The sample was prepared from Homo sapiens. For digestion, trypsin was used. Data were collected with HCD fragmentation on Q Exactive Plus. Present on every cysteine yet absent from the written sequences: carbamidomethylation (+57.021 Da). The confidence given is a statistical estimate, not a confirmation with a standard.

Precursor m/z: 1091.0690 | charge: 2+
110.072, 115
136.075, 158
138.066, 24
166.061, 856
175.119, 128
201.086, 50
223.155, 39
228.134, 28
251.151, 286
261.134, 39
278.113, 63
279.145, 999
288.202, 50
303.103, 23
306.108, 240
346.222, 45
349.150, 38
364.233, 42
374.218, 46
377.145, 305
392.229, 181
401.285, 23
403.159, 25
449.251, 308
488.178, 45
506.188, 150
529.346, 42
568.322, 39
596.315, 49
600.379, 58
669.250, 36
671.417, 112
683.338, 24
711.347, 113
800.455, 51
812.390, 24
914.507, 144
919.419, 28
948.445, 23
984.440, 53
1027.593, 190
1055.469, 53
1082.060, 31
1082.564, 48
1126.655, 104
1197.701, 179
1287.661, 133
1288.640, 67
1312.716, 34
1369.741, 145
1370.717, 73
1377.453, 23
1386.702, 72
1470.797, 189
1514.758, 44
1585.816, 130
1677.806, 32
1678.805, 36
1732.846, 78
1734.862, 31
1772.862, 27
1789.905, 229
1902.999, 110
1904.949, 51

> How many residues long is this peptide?
20 residues in total.

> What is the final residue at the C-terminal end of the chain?
That is arginine (R).

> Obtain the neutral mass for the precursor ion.
Mass (neutral) 2180.123 Da, computed as (m/z − 1.00728) × 2.

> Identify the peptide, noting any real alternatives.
{"(+27.99)-HILGFDTGDAVLNEAAQILR": 0.90}

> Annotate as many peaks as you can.
279.145,b2
166.061,b1
449.251,b4
251.151,a2
1789.905,y17
1027.593,y9
1470.797,y14
392.229,b3
1197.701,y11
1369.741,y13
914.507,y8
1585.816,y15
175.119,y1
110.072,Imm-H
711.347,b6
671.417,y6
1902.999,y18
1126.655,y10
600.379,y5
984.440,b9
1055.469,b10
800.455,y7
201.086,int(EA)
288.202,y2
596.315,b5
1082.564,precursor-NH3²⁺
374.218,b3-H2O
364.233,a3
529.346,y4
261.134,b2-H2O
568.322,a5
1312.716,y12
1082.060,precursor-H2O²⁺
228.134,int(LN)
1772.862,y17-NH3
812.390,b7
138.066,a1
401.285,y3

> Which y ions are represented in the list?
y1, y2, y3, y4, y5, y6, y7, y8, y9, y10, y11, y12, y13, y14, y15, y17 and y18.

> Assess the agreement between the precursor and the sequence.
The computed m/z is 1091.0686; the error is therefore +0.4 ppm.

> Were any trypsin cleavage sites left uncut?
No site was missed.

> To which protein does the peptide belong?
RNA transcription, translation and transport factor protein (RTRAF, Q9Y224), residues 186 to 205.